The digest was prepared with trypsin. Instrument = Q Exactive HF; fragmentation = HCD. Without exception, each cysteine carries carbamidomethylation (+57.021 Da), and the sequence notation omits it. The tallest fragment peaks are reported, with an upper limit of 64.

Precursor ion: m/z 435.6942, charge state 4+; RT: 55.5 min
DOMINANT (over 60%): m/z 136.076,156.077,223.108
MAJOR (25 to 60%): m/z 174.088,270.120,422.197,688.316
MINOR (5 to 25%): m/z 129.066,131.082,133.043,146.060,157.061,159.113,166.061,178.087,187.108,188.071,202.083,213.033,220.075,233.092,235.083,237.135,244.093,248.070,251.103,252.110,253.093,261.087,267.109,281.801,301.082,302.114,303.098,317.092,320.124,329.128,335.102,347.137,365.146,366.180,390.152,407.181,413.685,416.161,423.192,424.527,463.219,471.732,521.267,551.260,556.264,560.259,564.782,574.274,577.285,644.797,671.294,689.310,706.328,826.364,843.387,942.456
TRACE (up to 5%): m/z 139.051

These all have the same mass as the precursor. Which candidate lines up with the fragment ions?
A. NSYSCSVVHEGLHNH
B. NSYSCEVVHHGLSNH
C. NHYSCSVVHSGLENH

A, that is, NSYSCSVVHEGLHNH. b and y ions matched in the spectrum: 16 for A, 7 for B and 4 for C.

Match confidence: 99%
Fragment annotation: 156.077 [y1], 270.120 [y2], 407.181 [y3], 577.285 [y5], 706.328 [y6], 843.387 [y7], 422.197 [y7(2+)], 281.801 [y7(3+)], 942.456 [y8], 471.732 [y8(2+)], 521.267 [y9(2+)], 564.782 [y10(2+)], 644.797 [y11(2+)], 688.316 [y12(2+)], 202.083 [b2], 365.146 [b3], 252.110 [y2-H2O], 253.093 [y2-NH3], 390.152 [y3-NH3], 560.259 [y5-NH3], 826.364 [y7-NH3], 413.685 [y7-NH3(2+)], 463.219 [y8-NH3(2+)], 556.264 [y10-NH3(2+)], 347.137 [b3-H2O], 174.088 [a2], 159.113 [int. SV-CO], 187.108 [int. SV], 220.075 [int. SC-CO], 223.108 [int. SY-CO], 233.092 [int. SY-H2O], 237.135 [int. VH], 248.070 [int. SC], 251.103 [int. SY], 267.109 [int. HE], 317.092 [int. SCS-H2O], 335.102 [int. SCS], 366.180 [int. VHE], 133.043 [immonium C(cam)], 136.076 [immonium Y]